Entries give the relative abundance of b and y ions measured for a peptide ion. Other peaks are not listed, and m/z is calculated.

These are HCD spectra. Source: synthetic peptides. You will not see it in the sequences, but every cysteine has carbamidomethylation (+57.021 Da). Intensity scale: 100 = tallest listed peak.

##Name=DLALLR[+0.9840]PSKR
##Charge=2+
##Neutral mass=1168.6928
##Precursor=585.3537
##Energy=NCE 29
m/z	Rel. Int.	Ion
175.119	9	y1
229.118	46	b2
300.155	97	b3
322.696	2	y5^2
342.208	1	b6^2
379.238	8	y6^2
413.239	54	b4
435.780	26	y7^2
471.298	40	y8^2
487.299	100	y4
526.324	18	b5
527.840	10	y9^2
644.384	46	y5
757.468	60	y6
870.552	29	y7
941.589	24	y8

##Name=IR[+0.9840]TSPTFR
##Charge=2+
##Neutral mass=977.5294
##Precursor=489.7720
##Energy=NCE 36
m/z	Rel. Int.	Ion
175.119	10	y1
260.648	10	y4^2
271.176	6	b2
304.164	2	y5^2
322.187	3	y2
423.235	3	y3
520.288	33	y4
607.320	26	y5
708.367	100	y6
865.453	4	y7

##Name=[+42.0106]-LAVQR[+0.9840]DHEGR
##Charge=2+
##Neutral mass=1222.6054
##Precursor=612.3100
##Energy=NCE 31
m/z	Rel. Int.	Ion
175.119	46	y1
227.139	100	b2
232.140	27	y2
326.207	25	b3
361.183	15	y3
449.710	16	y7^2
498.242	43	y4
499.244	24	y8^2
534.763	26	y9^2
613.269	62	y5
770.354	25	y6
898.413	41	y7
997.481	14	y8

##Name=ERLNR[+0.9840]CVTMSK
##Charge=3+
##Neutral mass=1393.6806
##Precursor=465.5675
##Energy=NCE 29
m/z	Rel. Int.	Ion
147.113	9	y1
233.620	5	y4^2
234.145	37	y2
283.154	2	y5^2
286.151	5	b2
335.685	11	b5^2
363.170	9	y6^2
365.185	22	y3
399.235	2	b3
466.233	100	y4
498.734	2	y8^2
513.278	22	b4
565.301	50	y5
670.363	13	b5
725.332	28	y6
830.394	4	b6

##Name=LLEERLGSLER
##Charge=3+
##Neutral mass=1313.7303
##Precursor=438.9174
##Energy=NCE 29
m/z	Rel. Int.	Ion
175.119	5	y1
227.175	4	b2
415.746	4	y7^2
480.267	19	y8^2
544.788	100	y9^2
561.299	3	y5
601.330	68	y10^2
674.383	2	y6

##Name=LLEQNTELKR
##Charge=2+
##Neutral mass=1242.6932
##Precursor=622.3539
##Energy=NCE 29
m/z	Rel. Int.	Ion
175.119	24	y1
227.175	42	b2
356.218	8	b3
416.298	6	y3
444.749	5	y7^2
509.270	61	y8^2
545.341	8	y4
565.812	46	y9^2
646.388	17	y5
760.431	35	y6
888.490	49	y7
1017.532	100	y8

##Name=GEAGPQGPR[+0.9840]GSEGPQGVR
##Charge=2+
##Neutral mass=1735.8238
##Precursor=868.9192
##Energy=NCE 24
m/z	Rel. Int.	Ion
175.119	22	y1
187.071	1	b2
274.187	4	y2
315.130	2	b4
331.209	18	y3
412.183	2	b5
540.241	45	b6
556.320	12	y5
570.791	2	y11^2
597.263	31	b7
613.342	35	y6
711.858	100	y14^2
740.369	99	y15^2
742.384	13	y7
775.887	91	y16^2
829.416	16	y8
851.401	42	b9
886.438	66	y9
908.422	5	b10
995.454	6	b11
1124.497	15	b12
1140.576	47	y11
1181.518	7	b13
1197.597	72	y12
1325.656	2	y13
1406.630	6	b15
1562.719	8	b17

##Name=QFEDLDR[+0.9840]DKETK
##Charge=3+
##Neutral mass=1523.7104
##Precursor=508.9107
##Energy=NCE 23
m/z	Rel. Int.	Ion
147.113	9	y1
248.160	35	y2
253.153	2	y4^2
276.134	6	b2
310.666	5	y5^2
377.203	3	y3
389.209	11	y6^2
446.722	41	y7^2
505.298	4	y4
560.778	100	y9^2
620.325	9	y5
625.299	86	y10^2
633.288	1	b5
639.286	2	b10^2
689.810	4	b11^2
698.833	15	y11^2
892.437	1	y7

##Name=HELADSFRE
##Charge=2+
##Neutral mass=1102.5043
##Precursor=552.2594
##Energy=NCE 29
m/z	Rel. Int.	Ion
267.109	72	b2
380.193	11	b3
451.230	6	y3
478.733	6	b8^2
538.262	21	y4
566.257	7	b5
653.289	11	y5
724.326	30	y6
837.410	100	y7
966.453	56	y8